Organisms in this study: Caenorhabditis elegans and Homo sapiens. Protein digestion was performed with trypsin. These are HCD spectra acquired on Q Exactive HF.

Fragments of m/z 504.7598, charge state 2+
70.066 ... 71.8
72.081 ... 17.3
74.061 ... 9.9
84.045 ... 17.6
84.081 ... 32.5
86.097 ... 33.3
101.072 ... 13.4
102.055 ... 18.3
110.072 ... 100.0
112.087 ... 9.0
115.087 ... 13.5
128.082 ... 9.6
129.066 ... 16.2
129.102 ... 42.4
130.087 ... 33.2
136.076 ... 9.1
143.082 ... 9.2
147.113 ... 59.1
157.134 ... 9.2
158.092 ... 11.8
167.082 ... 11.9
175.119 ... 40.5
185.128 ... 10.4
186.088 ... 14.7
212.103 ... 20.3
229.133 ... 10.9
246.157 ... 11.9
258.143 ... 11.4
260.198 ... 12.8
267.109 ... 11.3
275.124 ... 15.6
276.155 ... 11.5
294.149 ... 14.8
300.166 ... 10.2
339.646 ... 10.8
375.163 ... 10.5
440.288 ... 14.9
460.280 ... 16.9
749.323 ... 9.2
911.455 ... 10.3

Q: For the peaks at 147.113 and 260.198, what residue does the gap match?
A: Observed 113.085, residue mass 113.084, matched to leucine or isoleucine (L/I).

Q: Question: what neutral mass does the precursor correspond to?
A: It comes to 1007.505 Da, via (m/z − 1.00728) × 2.

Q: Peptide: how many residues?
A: It contains 9 residues.

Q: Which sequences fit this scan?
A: PNEAHEAIK (firm, 99%)

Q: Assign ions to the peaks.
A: P immonium (70.066) | E-H2O immonium (84.045) | K-NH3 immonium (84.081) | L/I immonium (86.097) | E immonium (102.055) | H immonium (110.072) | y1-H2O (129.102) | y1-NH3 (130.087) | y1 (147.113) | AI-CO internal (157.134) | AI internal (185.128) | b2 (212.103) | y2 (260.198) | HE internal (267.109) | b5(2+) (275.124) | b6(2+) (339.646) | b7(2+) (375.163) | y4 (460.280) | b7 (749.323) | y8 (911.455)

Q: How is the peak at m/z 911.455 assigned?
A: m/z 911.455 is y8: the last 8 residues (NEAHEAIK), charge 1+.

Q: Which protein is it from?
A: U3 small nucleolar ribonucleoprotein protein MPP10 (CELE_Y75B8A.7, Q9XW58, Caenorhabditis elegans), residues 470 to 478.

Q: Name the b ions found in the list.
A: b2, b5, b6 and b7.

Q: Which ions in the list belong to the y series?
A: y1, y2, y4 and y8.